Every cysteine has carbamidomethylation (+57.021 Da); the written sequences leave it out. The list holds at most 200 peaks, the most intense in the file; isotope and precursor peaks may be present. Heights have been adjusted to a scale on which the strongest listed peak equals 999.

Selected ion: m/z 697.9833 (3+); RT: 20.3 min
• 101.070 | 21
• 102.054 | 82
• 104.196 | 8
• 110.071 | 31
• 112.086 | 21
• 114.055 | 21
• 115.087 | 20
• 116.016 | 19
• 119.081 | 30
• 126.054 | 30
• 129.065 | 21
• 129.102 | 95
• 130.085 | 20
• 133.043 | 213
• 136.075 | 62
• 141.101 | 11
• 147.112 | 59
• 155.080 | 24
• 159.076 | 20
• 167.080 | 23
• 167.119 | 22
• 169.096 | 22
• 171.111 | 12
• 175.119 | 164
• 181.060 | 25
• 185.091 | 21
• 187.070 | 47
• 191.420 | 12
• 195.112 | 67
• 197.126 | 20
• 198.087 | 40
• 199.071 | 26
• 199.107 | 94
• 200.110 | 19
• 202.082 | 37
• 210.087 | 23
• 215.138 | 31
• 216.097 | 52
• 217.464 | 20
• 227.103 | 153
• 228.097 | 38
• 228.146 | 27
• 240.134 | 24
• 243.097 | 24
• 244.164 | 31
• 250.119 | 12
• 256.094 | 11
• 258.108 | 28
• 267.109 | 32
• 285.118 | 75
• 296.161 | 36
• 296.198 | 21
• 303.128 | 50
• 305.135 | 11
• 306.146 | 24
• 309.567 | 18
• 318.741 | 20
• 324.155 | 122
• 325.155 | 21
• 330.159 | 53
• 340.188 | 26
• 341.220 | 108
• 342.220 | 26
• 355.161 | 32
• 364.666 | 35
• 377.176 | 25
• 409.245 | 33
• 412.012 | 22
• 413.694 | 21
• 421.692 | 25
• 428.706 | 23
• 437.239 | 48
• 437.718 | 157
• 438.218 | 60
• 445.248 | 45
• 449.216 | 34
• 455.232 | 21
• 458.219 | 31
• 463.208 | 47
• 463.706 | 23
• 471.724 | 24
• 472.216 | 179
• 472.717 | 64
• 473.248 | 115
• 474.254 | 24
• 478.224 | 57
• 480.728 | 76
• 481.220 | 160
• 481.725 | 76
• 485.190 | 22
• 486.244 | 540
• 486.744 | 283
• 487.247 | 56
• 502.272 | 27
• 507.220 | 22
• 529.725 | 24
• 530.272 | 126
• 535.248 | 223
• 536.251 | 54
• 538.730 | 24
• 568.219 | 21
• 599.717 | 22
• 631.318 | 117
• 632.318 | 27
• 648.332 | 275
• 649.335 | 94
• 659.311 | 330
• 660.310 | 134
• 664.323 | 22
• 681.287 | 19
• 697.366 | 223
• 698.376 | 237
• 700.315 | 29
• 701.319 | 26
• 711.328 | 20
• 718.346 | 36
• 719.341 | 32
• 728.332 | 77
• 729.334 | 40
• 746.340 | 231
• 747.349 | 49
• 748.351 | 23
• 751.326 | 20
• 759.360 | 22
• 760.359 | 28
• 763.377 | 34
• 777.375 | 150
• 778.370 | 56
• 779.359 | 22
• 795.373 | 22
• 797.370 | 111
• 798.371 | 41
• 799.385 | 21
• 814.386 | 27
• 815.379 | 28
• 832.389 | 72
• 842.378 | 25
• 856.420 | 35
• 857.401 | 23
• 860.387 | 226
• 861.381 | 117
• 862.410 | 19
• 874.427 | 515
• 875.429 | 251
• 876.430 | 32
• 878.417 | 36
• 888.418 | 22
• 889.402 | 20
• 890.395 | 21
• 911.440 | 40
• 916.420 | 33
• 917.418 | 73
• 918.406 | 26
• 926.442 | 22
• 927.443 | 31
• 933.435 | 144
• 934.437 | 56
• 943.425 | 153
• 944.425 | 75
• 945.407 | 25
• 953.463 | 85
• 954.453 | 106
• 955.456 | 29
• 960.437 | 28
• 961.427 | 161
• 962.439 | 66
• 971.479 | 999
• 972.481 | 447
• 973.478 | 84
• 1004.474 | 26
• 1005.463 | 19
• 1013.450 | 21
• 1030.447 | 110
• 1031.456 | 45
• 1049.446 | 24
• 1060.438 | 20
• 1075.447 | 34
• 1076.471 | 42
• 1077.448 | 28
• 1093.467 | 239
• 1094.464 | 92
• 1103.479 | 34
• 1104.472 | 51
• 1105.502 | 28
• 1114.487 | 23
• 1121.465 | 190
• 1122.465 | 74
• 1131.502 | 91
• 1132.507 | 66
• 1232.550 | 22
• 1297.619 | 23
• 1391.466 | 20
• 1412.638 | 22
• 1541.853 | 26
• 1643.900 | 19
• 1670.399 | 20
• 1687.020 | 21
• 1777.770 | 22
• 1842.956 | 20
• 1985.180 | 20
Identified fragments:
971.48 y9
486.24 y9²⁺
874.43 y8
972.48 y9 13C
659.31 b7
486.74 y9²⁺ 13C
648.33 y6
875.43 y8 13C
1093.47 a11
746.34 b8
860.39 b9
535.25 y5
133.04 immonium C(cam)
1121.47 b11
472.22 b10-H2O²⁺
175.12 y1
961.43 b10
481.22 b10²⁺
437.72 y8²⁺
227.10 internal-PE
943.43 b10-H2O
777.38 y7
933.44 a10
660.31 b7 13C
530.27 b6
324.16 internal-PPE
631.32 a7
473.25 b5
954.45 y9-NH3
199.11 internal-PE-CO
649.34 y6 13C
1094.46 a11 13C
1131.50 y10
953.46 y9-H2O
973.48 y9 13C2
102.05 immonium E
728.33 b8-H2O
481.73 b10²⁺ 13C
944.43 b10-H2O 13C
285.12 internal-SNT-H2O
1122.47 b11 13C
832.39 a9
195.11 internal-PP
1132.51 y10 13C
472.72 b10-H2O²⁺ 13C
438.22 y8²⁺ 13C
478.22 y4
934.44 a10 13C
487.25 y9²⁺ 13C2
536.25 y5 13C
330.16 b7²⁺
216.10 internal-NT
303.13 internal-SNT
747.35 b8 13C
437.24 internal-PPEI
187.07 internal-GE
445.25 a5
729.33 b8-H2O 13C
198.09 internal-NT-H2O
202.08 internal-SN
718.35 a8
364.67 b8-H2O²⁺
856.42 y8-H2O
876.43 y8 13C2
955.46 y9-NH3 13C
258.11 internal-AGE
632.32 a7 13C
502.27 a6
228.15 b2
340.19 internal-PEI
842.38 b9-H2O
421.69 b9-H2O²⁺
377.18 y3
306.15 internal-PPE-H2O
474.25 b5 13C
857.40 y8-NH3
748.35 b8 13C2
1114.49 y10-NH3
759.36 y7-H2O
1232.55 y11
167.12 internal-PP-CO
779.36 b15²⁺
1777.77 y17
325.16 internal-PPE 13C
129.07 internal-AG
112.09 immonium R-NH3
101.07 internal-AG-CO
455.23 b5-H2O
159.08 internal-AS
200.11 internal-PE-CO 13C
171.11 internal-IG
Ranked matches: {"RASSAGESNTCPPEIGTSDR": "confident"}
Modified residues: only the fixed ones | Calculated mass: 2090.9287 Da | Mass error: -0.3 ppm | Explained intensity: 72% | Bonds covered: 16 of 19 | Residues the ladder does not order: R1-A2, S4-A5, S18-D19

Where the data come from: Sample conditions: run type: standard. For these spectra the fragmentation method was HCD. Source: synthetic peptides.